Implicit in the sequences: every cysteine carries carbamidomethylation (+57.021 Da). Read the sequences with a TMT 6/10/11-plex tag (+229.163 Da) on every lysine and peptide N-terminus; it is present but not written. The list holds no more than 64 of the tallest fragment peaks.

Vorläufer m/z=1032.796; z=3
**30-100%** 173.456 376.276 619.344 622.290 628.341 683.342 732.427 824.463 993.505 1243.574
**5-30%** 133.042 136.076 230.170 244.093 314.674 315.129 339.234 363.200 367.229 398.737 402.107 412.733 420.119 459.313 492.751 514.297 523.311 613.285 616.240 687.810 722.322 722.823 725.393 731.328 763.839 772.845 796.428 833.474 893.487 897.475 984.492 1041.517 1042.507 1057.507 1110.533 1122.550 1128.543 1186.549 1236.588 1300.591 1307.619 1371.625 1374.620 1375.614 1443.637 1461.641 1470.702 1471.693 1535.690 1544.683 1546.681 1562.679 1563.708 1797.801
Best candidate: HFNPVCGSDMSTYANECTLCM(+15.99)K [0.99]
Theoretical neutral mass: 3095.3685 Da; Explained intensity: 89%; Bond coverage: 21 of 21; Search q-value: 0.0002; Protein's organism: Homo sapiens; Precursor neutral mass: 3095.366 Da; Residues whose order the peaks leave open: none
Identified fragments: 376.276 y1 +K, 523.311 y2 +M(+15.99), 683.342 y3 +C, 796.428 y4 +L, 897.475 y5 +T, 1057.507 y6 +C, 1186.549 y7 +E, 1300.591 y8 +N, 1371.625 y9 +A, 367.229 b1 +H, 514.297 b2 +F, 628.341 b3 +N, 314.674 b3(2+), 725.393 b4 +P, 363.200 b4(2+), 824.463 b5 +V, 412.733 b5(2+), 984.492 b6 +C, 492.751 b6(2+), 1041.517 b7 +G, 1128.543 b8 +S, 1243.574 b9 +D, 622.290 b9(2+), 1374.620 b10 +M, 687.810 b10(2+), 1461.641 b11 +S, 731.328 b11(2+), 1562.679 b12 +T, 459.313 y2-CH4SO, 619.344 y3-CH4SO, 732.427 y4-CH4SO, 833.474 y5-CH4SO, 993.505 y6-CH4SO, 1122.550 y7-CH4SO, 1236.588 y8-CH4SO, 1470.702 y10-CH4SO, 1110.533 b8-H2O, 613.285 b9-H2O(2+), 1443.637 b11-H2O, 722.322 b11-H2O(2+), 1544.683 b12-H2O, 772.845 b12-H2O(2+), 339.234 a1, 244.093 int NE, 315.129 int ANE, 420.119 int CGSD, 616.240 int PVCGSD, 133.042 immonium C(cam), 136.076 immonium Y, 230.170 intact tag, 722.823 b11-H2O(2+) iso1, 1375.614 b10 iso1, 1471.693 y10-CH4SO iso1

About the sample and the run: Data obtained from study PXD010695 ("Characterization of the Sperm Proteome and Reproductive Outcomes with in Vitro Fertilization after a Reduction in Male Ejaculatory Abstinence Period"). Source species: Homo sapiens. The protease used was trypsin. Note that the data were acquired on Orbitrap Fusion with HCD fragmentation.